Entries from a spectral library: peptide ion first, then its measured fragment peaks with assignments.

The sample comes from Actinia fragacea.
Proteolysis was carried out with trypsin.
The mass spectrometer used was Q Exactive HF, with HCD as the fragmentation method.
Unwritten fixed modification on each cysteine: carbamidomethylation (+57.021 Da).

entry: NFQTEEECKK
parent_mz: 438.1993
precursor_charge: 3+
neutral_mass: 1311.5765
moz: [120.081,129.102,517.726,234.123,693.322,102.055,435.237,462.209,147.112,508.721,391.832,517.234,923.412,175.086,217.096,822.364,136.075,245.092,356.123,402.680,130.086,604.764,564.280,231.097,289.132,633.281,203.102,185.091,426.847,675.309,275.207,213.086,401.499,338.159,165.102,308.167,200.070,130.065,401.165,101.071]
rel: [999,889,801,623,457,353,335,328,303,291,281,265,249,248,245,241,232,227,225,223,201,196,194,193,188,161,159,155,151,148,148,146,141,135,135,130,130,129,127,121]
assignment: ["imm(F)","y1-H2O","y8-NH3^2","a2","y5","imm(E)","y3","y7^2","y1",null,null,"y8-H2O^2","y7",null,null,"y6",null,"b2-NH3",null,"y6-H2O^2","y1-NH3",null,"y4","int(TE)","int(CK)",null,"int(TE-CO)",null,null,"y5-H2O","y2","int(TE-H2O)",null,"y5-H2O^2",null,null,null,null,null,"imm(Q)"]
Confidence in the match: high

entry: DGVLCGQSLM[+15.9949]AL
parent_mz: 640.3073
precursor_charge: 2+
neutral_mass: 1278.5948
moz: [272.124,120.081,775.352,203.139,132.102,350.175,244.130,129.103,277.119,340.187,159.092,211.145,183.150,219.080,143.118,147.113,136.076,919.452,1066.524,817.348,191.085,133.043,214.119,799.339,166.087,173.056,636.309,175.119,209.103,704.312,346.118,274.122,505.266,173.129,187.108,912.422,747.352,157.134,344.163,101.071]
rel: [999,766,511,494,384,374,350,317,300,264,259,252,244,241,232,208,204,203,190,182,176,160,159,155,151,148,147,141,132,130,127,126,125,122,120,117,113,112,112,111]
assignment: ["b3",null,null,"y2","y1","y3","a3",null,null,null,null,null,null,null,null,null,null,null,null,"b8",null,"imm(C(cam))",null,"b8-H2O",null,"b2",null,null,null,null,"int(CGQ)",null,null,null,null,"b9-H2O",null,null,null,"imm(Q)"]
Confidence in the match: high

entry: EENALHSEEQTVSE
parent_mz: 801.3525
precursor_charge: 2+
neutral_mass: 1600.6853
moz: [235.093,625.768,1250.530,110.072,616.761,518.210,148.061,1039.430,1268.535,1167.483,232.112,892.377,140.047,212.103,175.119,1021.419,102.055,217.082,101.071,201.124,284.090,129.103,173.129,1233.504,231.098,634.773,1230.593,1349.588,266.079,303.792,259.092,133.043,694.318,584.248,1367.597,590.186,763.338,156.077,426.162,910.392]
rel: [999,415,311,270,267,238,225,218,200,189,161,158,154,151,149,145,144,141,139,136,130,126,122,120,119,116,115,111,109,105,100,98,96,93,92,88,86,85,84,83]
assignment: ["y2","b11-H2O^2","b11-H2O","imm(H)",null,null,"y1","b9","b11","b10",null,"b8-H2O",null,null,null,"b9-H2O","a1","y2-H2O","imm(Q)","int(TV)",null,null,"int(TV-CO)",null,"a2","b11^2",null,"b12-H2O",null,null,"b2",null,"b6","b10^2","b12",null,"b7-H2O",null,"b4-H2O","b8"]
Confidence in the match: high